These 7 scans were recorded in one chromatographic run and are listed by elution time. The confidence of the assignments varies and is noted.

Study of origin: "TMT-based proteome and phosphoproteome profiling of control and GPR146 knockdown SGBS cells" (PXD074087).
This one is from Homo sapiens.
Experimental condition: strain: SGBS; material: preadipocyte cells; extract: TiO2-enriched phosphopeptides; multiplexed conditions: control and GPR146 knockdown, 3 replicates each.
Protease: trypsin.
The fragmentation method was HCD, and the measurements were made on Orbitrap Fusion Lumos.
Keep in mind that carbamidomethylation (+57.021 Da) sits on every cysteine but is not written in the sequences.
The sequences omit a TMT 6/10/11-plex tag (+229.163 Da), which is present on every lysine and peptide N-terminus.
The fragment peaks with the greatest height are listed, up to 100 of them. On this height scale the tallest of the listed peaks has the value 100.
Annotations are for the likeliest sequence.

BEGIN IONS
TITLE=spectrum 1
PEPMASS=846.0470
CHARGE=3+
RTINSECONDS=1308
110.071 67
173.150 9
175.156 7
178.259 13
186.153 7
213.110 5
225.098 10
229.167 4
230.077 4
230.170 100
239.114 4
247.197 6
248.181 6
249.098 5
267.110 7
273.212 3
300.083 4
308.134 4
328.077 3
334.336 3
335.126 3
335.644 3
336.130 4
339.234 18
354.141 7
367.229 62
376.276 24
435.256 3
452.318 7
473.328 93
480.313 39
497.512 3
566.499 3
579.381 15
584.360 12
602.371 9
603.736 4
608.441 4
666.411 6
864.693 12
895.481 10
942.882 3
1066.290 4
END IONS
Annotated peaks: 376.28 -> y1, 473.33 -> y2, 602.37 -> y3, 367.23 -> b1, 480.31 -> b2, 579.38 -> b3, 666.41 -> b4, 895.48 -> b6, 584.36 -> y3-H2O, 339.23 -> a1, 452.32 -> a2, 225.10 -> int. SH, 230.08 -> int. ND, 239.11 -> int. HE-CO, 249.10 -> int. HE-H2O, 267.11 -> int. HE, 336.13 -> int. ESH-H2O, 354.14 -> int. ESH, 110.07 -> immonium H, 230.17 -> tag ion
Best match: HIVSNDS[Phospho]SDSDDESHEPK
Posterior probability: 0.30
Could also be: HIVSNDSSDS[Phospho]DDESHEPK, probability 0.20; HIVSNDSSDSDDES[Phospho]HEPK, probability 0.20; HIVSNDSS[Phospho]DSDDESHEPK, probability 0.20
From protein: Cytosolic phospholipase A2 (PLA2G4A, P47712)
Observed mass: 2535.119 Da

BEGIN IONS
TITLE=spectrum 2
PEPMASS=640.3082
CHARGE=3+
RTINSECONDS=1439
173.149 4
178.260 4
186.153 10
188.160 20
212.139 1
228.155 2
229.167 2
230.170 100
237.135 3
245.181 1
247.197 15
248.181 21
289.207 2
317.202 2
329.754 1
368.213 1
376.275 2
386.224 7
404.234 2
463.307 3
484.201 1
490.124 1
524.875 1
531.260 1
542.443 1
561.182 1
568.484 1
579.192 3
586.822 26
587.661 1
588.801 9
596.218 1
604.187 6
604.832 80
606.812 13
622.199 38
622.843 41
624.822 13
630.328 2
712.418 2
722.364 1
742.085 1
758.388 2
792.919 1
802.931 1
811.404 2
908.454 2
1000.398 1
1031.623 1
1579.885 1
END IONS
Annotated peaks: 376.28 -> y1, 463.31 -> y2, 317.20 -> b1, 404.23 -> b2, 630.33 -> b4, 758.39 -> b5, 386.22 -> b2-H2O, 289.21 -> a1, 230.17 -> tag ion
Best match: SSPEQPRPS[Phospho]T[Phospho]SK
Posterior probability: 0.80
Observed mass: 1917.903 Da

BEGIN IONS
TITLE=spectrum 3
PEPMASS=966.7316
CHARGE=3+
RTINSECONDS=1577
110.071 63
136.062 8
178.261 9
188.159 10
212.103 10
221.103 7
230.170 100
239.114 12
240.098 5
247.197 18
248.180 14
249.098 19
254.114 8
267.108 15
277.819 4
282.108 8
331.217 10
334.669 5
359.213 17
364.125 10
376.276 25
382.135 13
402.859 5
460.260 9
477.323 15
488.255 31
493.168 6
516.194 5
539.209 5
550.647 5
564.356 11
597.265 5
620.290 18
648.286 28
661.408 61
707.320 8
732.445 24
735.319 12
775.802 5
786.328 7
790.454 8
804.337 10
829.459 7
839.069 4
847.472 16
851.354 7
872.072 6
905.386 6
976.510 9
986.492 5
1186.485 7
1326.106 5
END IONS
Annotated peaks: 376.28 -> y1, 477.32 -> y2, 564.36 -> y3, 661.41 -> y4, 732.45 -> y5, 847.47 -> y6, 976.51 -> y7, 359.21 -> b1, 488.26 -> b2, 648.29 -> b3, 735.32 -> b4, 829.46 -> y6-H2O, 804.34 -> b5-H3PO4, 905.39 -> b6-H3PO4, 331.22 -> a1, 460.26 -> a2, 620.29 -> a3, 707.32 -> a4, 239.11 -> int. EH-CO, 249.10 -> int. EH-H2O, 267.11 -> int. EH, 364.13 -> int. HED-H2O, 382.14 -> int. HED, 110.07 -> immonium H, 230.17 -> tag ion
Best match: EECSS[Phospho]TES[Phospho]TQQEHEDAPSTK
Posterior probability: 0.40
Could also be: EECSS[Phospho]TEST[Phospho]QQEHEDAPSTK, probability 0.20; EECSST[Phospho]ES[Phospho]TQQEHEDAPSTK, probability 0.15; EECSSTES[Phospho]T[Phospho]QQEHEDAPSTK, probability 0.10
From protein: Pleckstrin homology-like domain family B member 1 (PHLDB1, Q86UU1)
Observed mass: 2897.173 Da

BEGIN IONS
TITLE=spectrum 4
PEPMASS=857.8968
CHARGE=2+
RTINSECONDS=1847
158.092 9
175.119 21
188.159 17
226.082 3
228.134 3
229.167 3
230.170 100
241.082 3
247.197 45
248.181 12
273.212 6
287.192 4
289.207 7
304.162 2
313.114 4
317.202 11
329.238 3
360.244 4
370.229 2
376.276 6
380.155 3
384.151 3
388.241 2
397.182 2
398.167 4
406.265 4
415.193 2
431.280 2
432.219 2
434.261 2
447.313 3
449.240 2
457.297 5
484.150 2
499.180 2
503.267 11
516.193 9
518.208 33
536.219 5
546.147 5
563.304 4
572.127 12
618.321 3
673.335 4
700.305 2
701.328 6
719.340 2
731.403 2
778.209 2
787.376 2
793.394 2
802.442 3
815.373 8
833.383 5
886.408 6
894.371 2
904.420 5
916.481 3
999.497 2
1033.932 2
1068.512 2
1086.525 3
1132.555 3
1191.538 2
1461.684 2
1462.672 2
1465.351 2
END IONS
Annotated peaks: 175.12 -> y1, 304.16 -> y2, 432.22 -> y3, 618.32 -> y5, 731.40 -> y6, 802.44 -> y7, 916.48 -> y8, 317.20 -> b1, 388.24 -> b2, 503.27 -> b3, 158.09 -> y1-NH3, 415.19 -> y3-NH3, 370.23 -> b2-H2O, 701.33 -> b5-H3PO4, 815.37 -> b6-H3PO4, 886.41 -> b7-H3PO4, 999.50 -> b8-H3PO4, 1086.53 -> b9-H3PO4, 289.21 -> a1, 360.24 -> a2, 230.17 -> tag ion
Best match: SADS[Phospho]ENALSVQER
Posterior probability: 0.99
Theoretical neutral mass: 1713.7774 Da
Precursor error: +1.0 ppm
From protein: Mitogen-activated protein kinase kinase kinase 3 (MAP3K3, Q99759)
Observed mass: 1713.779 Da
Order taken from the database: S4-E5, S9-V10

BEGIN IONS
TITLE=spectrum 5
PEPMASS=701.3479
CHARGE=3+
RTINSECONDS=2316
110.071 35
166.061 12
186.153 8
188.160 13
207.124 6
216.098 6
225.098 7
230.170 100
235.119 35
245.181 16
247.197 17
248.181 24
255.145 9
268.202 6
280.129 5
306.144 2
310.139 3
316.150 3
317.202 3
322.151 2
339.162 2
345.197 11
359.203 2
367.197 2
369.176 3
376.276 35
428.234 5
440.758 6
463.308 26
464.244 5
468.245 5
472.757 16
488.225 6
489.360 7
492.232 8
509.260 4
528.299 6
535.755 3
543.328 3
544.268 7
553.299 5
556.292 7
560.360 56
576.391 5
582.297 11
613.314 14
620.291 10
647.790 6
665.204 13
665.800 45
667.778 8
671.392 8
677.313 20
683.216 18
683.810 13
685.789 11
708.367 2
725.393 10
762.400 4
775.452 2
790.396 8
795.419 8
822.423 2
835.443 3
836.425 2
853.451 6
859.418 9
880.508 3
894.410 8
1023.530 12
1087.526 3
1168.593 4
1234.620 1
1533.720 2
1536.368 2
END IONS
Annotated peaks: 376.28 -> y1, 463.31 -> y2, 560.36 -> y3, 775.45 -> y5, 345.20 -> b1, 492.23 -> b2, 620.29 -> b3, 677.31 -> b4, 790.40 -> b5, 543.33 -> y3-NH3, 671.39 -> y4-NH3, 428.23 -> b2-CH4SO, 556.29 -> b3-CH4SO, 613.31 -> b4-CH4SO, 859.42 -> b6-H3PO4, 1087.53 -> b8-H3PO4, 317.20 -> a1, 762.40 -> a5, 230.17 -> tag ion
Best match: DM[Oxidation]QGLS[Phospho]LDAASQPSK
Posterior probability: 0.99
Theoretical neutral mass: 2101.0168 Da
Precursor error: +2.4 ppm
From protein: Multivesicular body subunit 12A (MVB12A, Q96EY5)
Observed mass: 2101.022 Da
Order taken from the database: S6-A10, S11-Q12

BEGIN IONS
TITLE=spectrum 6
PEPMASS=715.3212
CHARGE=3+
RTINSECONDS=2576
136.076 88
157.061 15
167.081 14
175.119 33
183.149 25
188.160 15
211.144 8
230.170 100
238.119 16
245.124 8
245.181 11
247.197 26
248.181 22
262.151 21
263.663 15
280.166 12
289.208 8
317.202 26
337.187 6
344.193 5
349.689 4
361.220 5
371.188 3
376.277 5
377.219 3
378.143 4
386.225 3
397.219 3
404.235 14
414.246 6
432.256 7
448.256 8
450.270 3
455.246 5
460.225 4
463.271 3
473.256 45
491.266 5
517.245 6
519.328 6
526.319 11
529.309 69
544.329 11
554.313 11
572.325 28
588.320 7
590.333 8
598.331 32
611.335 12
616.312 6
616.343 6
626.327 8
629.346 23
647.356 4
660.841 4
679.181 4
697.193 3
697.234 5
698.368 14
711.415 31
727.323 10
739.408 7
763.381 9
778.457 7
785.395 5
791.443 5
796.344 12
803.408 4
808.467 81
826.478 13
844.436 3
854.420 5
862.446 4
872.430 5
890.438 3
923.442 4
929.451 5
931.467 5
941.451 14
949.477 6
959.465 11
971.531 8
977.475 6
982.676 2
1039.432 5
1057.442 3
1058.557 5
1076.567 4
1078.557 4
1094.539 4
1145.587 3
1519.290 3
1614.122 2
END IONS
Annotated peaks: 175.12 -> y1, 262.15 -> y2, 361.22 -> y3, 432.26 -> y4, 529.31 -> y5, 317.20 -> b1, 404.24 -> b2, 491.27 -> b3, 590.33 -> b4, 647.36 -> b5, 245.12 -> y2-NH3, 344.19 -> y3-NH3, 414.25 -> y4-H2O, 598.33 -> y6-H3PO4, 711.42 -> y7-H3PO4, 808.47 -> y8-H3PO4, 971.53 -> y9-H3PO4, 1058.56 -> y10-H3PO4, 1145.59 -> y11-H3PO4, 386.23 -> b2-H2O, 473.26 -> b3-H2O, 572.33 -> b4-H2O, 629.35 -> b5-H2O, 796.34 -> b6-H2O, 803.41 -> b7-H3PO4, 890.44 -> b8-H3PO4, 977.48 -> b9-H3PO4, 1057.44 -> b9-H2O, 289.21 -> a1, 463.27 -> a3, 183.15 -> int. PI-CO, 211.14 -> int. PI, 378.14 -> int. PIS[Phospho], 136.08 -> immonium Y, 230.17 -> tag ion
Best match: SSSVGS[Phospho]SSSYPIS[Phospho]PAVSR
Posterior probability: 0.65
Could also be: SSSVGSS[Phospho]SSYPIS[Phospho]PAVSR, probability 0.20; SSS[Phospho]VGSSSSYPIS[Phospho]PAVSR, probability 0.10
From protein: Plectin (PLEC, Q15149)
Observed mass: 2142.942 Da

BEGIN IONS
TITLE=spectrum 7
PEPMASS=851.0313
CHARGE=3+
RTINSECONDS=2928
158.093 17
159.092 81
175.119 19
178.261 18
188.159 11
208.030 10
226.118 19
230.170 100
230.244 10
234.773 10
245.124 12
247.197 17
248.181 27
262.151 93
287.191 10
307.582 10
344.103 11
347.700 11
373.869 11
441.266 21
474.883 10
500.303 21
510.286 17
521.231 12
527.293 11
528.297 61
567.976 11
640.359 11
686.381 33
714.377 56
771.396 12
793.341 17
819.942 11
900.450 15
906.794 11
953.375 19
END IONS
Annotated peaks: 175.12 -> y1, 262.15 -> y2, 521.23 -> y5, 793.34 -> y8, 953.38 -> y9, 287.19 -> b1, 441.27 -> b3, 528.30 -> b4, 714.38 -> b5, 900.45 -> b6, 158.09 -> y1-NH3, 245.12 -> y2-NH3, 510.29 -> b4-H2O, 500.30 -> a4, 686.38 -> a5, 159.09 -> immonium W, 230.17 -> tag ion
Best match: GPGSWWTSTES[Phospho]LCSNASGDSR
Posterior probability: 0.35
Could also be: GPGSWWTS[Phospho]TESLCSNASGDSR, probability 0.30; GPGSWWTST[Phospho]ESLCSNASGDSR, probability 0.20; GPGSWWT[Phospho]STESLCSNASGDSR, probability 0.20
From protein: KN motif and ankyrin repeat domain-containing protein 2 (KANK2, Q63ZY3)
Observed mass: 2550.072 Da